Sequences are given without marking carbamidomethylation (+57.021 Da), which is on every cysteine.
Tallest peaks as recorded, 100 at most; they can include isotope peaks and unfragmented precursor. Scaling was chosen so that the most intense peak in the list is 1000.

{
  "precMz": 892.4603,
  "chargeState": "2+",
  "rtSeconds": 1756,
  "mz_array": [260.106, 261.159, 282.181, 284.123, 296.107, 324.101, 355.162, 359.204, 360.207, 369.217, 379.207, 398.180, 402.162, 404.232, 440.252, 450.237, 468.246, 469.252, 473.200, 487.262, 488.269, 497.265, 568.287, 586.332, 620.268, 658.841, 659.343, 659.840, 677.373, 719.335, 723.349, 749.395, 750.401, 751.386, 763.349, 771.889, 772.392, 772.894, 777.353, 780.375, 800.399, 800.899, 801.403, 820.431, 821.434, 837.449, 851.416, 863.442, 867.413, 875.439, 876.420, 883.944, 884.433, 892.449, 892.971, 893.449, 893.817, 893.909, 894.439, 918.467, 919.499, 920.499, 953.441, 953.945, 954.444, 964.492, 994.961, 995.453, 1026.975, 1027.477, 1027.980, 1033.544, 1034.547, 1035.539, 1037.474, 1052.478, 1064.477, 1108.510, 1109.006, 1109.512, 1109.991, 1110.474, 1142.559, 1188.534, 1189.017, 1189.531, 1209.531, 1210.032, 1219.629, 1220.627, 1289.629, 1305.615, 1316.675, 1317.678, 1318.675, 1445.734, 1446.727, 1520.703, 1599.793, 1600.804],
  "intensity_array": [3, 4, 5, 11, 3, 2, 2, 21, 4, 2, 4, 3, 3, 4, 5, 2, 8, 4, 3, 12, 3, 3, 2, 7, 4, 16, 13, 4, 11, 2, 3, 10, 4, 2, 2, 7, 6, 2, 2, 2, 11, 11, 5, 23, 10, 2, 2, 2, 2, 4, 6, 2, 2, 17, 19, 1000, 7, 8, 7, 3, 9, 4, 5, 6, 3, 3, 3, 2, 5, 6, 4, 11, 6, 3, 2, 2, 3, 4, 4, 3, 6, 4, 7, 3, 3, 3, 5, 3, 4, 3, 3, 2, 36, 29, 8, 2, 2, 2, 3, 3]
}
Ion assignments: 359.204 [y3 +PSR], 487.262 [y4 +Q], 586.332 [y5 +V], 749.395 [y6 +Y], 820.431 [y7 +A], 919.499 [y8 +V], 1033.544 [y9 +N], 1219.629 [y10 +W], 1316.675 [y11 +P], 658.841 [y11^2], 771.889 [y13^2 +PE], 1599.793 [y14 +G], 800.399 [y14^2], 468.246 [b5], 964.492 [b9], 469.252 [y4-H2O], 450.237 [b5-H2O], 440.252 [a5], 883.944 [p-NH3^2], 284.123 [int. GPE], 398.180 [int. PWN], 568.287 [int. PWNVA], 723.349 [int. PEPWNV], 360.207 [y3 M+1], 488.269 [y4 M+1], 659.343 [y11^2 M+1], 659.840 [y11^2 M+2], 750.401 [y6 M+1], 772.392 [y13^2 M+1], 772.894 [y13^2 M+2], 800.899 [y14^2 M+1], 801.403 [y14^2 M+2], 821.434 [y7 M+1], 920.499 [y8 M+1], 1034.547 [y9 M+1], 1220.627 [y10 M+1], 1317.678 [y11 M+1], 1318.675 [y11 M+2], 1600.804 [y14 M+1]
Best candidate: ALGPEPWNVAYVQPSR (confidence 99%)
Calculated monoisotopic mass: 1782.9053 Da
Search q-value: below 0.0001
Protein match: Glycine--tRNA ligase alpha subunit (glyQ, Q1D7S0)
Residues the ladder does not order: A1-L2, P4-E5, P14-R16

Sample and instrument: Organism(s): Myxococcus xanthus DK 1622. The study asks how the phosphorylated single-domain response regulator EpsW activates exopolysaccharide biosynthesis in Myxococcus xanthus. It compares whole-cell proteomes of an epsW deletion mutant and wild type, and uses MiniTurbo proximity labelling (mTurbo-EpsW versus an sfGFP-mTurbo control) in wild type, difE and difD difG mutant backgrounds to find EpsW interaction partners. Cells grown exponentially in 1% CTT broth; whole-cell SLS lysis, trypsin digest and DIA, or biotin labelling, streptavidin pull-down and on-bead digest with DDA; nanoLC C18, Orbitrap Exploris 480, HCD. The sample: strain: DK1622 background; material: cells. Digestion of the proteins employed trypsin. Instrument: Orbitrap Exploris 480 (fragmentation by HCD).